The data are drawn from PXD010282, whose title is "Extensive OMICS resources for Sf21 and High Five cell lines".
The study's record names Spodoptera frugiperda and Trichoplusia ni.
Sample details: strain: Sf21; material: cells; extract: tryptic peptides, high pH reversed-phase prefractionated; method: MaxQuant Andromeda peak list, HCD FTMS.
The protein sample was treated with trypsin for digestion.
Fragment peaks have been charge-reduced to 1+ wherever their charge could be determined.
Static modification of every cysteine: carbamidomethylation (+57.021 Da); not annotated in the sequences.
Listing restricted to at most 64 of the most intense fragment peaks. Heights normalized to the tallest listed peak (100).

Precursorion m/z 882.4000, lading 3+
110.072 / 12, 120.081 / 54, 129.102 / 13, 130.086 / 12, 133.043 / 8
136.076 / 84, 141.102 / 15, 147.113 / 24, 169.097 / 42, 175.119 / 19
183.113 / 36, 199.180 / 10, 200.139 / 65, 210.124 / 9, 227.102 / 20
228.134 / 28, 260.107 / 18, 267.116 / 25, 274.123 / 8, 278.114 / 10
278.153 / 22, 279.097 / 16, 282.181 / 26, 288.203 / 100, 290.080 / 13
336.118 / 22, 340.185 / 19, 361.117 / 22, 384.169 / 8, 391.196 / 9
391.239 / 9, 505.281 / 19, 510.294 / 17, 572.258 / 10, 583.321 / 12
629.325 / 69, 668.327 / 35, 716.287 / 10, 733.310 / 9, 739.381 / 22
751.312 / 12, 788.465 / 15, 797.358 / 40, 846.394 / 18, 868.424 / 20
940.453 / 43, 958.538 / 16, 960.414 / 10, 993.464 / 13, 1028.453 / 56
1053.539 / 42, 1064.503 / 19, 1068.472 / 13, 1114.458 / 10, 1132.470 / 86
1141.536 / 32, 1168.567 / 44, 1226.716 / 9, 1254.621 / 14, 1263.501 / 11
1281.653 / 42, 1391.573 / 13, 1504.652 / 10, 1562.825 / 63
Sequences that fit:
1) M(+15.99)VHNGIEYGDMQLICEAYNLMK, 99%
Elemental formula: C113H177N29O36S4
Calculated monoisotopic mass: 2644.1794 Da
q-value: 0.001
Residues the ladder does not order: M1-H3, N4-E7, G9-D10, A17-Y18
Fragment assignments: imm. H 110.07, y1-H2O 129.10, y1-NH3 130.09, imm. C(cam) 133.04, imm. Y 136.08, y1 147.11, b2-CH4SO 183.11, y2 278.15, internal YGD 336.12, internal CEA 361.12, b3 384.17, internal YNL 391.20, y3 391.24, y4 505.28, y6 739.38, b7 797.36, y7 868.42, b8 960.41, y8 1028.45, b10-CH4SO 1068.47, b10-H2O 1114.46, b10 1132.47, y9 1141.54, y10 1254.62, b11 1263.50, b12 1391.57, b13 1504.65